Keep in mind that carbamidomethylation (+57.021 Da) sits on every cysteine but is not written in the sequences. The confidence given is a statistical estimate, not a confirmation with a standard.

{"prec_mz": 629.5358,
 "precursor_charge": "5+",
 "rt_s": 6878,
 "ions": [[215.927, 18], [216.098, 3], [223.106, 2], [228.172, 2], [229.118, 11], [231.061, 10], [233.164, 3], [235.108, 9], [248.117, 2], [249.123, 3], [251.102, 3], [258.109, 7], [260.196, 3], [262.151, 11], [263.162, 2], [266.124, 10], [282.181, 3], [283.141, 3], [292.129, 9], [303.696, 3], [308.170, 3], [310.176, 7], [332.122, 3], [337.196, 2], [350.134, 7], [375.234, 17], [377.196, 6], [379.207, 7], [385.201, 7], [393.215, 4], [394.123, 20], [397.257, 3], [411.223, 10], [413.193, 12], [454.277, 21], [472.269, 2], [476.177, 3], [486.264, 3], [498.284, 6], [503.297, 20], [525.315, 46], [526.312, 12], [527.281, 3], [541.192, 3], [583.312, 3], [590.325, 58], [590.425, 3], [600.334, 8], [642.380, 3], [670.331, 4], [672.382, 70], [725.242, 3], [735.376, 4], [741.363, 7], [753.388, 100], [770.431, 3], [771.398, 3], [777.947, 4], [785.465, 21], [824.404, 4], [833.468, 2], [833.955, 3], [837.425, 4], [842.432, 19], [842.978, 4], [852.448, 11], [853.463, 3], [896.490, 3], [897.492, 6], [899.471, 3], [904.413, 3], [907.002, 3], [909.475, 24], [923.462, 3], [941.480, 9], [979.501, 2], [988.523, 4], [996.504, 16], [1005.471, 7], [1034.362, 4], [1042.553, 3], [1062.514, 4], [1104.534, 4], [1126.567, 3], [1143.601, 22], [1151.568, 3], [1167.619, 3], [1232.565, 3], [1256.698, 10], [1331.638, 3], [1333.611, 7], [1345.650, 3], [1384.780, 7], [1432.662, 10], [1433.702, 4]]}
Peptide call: EVVTFVHGQTAYQEAVKITEQLFAGHIK
Probability correct: 90%
Mass error: -0.8 ppm
Explained intensity: 34%
Backbone bonds with an ion: 12 of 27
Protein: Tyrosine--tRNA ligase (tyrS, Q8DS44)
Taxon: Streptococcus mutans
Precursor neutral mass: 3142.643 Da
Matched peaks:
260.196,y2
397.257,y3
454.277,y4
525.315,y5
263.162,y5 2+
672.382,y6
785.465,y7
1042.553,y9
1143.601,y10
1256.698,y11
1384.780,y12
777.947,y14 2+
229.118,b2
896.490,y8-NH3
833.468,y15-H2O 2+
833.955,y15-NH3 2+
897.492,y16-H2O 2+
310.176,b3-H2O
411.223,b4-H2O
979.501,b9-H2O
1151.568,b11-H2O
1433.702,b26-H2O 2+
266.124,internal AGH
308.170,internal GHI
379.207,internal AGHI
413.193,internal FAGH

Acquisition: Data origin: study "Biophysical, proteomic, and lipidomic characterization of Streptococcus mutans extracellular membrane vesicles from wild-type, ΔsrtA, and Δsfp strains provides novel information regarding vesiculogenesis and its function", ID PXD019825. Sample: Streptococcus mutans serotype C. Sample conditions: material: cytoplasmic membrane; medium: Terleckyj defined medium; genotype: srtA deletion. For digestion, trypsin was used. MS used: Q Exactive HF.